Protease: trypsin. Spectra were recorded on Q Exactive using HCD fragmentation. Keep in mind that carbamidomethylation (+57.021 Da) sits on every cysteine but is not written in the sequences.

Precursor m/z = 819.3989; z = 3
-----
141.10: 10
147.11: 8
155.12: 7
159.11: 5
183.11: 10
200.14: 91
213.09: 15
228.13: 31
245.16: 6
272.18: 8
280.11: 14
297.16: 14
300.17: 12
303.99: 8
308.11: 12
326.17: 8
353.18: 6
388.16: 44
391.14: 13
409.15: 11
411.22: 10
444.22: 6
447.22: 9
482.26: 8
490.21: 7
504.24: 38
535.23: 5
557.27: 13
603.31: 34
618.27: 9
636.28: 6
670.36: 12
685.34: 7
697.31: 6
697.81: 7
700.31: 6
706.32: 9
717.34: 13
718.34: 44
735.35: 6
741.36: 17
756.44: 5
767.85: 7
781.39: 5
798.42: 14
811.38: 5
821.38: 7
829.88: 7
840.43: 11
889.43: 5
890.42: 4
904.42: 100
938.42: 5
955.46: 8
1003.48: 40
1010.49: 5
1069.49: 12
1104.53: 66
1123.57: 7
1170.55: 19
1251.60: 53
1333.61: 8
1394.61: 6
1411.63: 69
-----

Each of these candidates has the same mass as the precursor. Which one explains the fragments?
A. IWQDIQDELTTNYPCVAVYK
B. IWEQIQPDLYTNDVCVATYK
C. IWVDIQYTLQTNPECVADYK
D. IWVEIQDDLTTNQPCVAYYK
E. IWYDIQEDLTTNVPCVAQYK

IWEQIQPDLYTNDVCVATYK (B). Matched b and y ions: 3 for A, 16 for B, 2 for C, 2 for D and 2 for E.

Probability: 99%
Ions assigned:
- y10, 1170.55
- y6, 741.36
- b6, 798.42
- b4, 557.27
- b5, 670.36
- y9, 1069.49
- b2, 300.17
- y7, 840.43
- y3, 411.22
- a2, 272.18
- y4, 482.26
- y8, 955.46
- y11, 1333.61
- y1, 147.11
- b9, 1123.57
- y14-NH3++, 821.38
- y14++, 829.88
- b6-NH3, 781.39
- b8, 1010.49
- y8-NH3, 938.42
Probably mixed in: NICFTVWDVGGQDK, charge 2, m/z 819.88; its peaks: b2 228.13, b3 388.16, y4 447.22, y5 504.24, b4 535.23, y6 603.31, b5 636.28, y7 718.34, b6 735.35, y8 904.42, y9 1003.48, y10 1104.53, y11 1251.60, y12 1411.63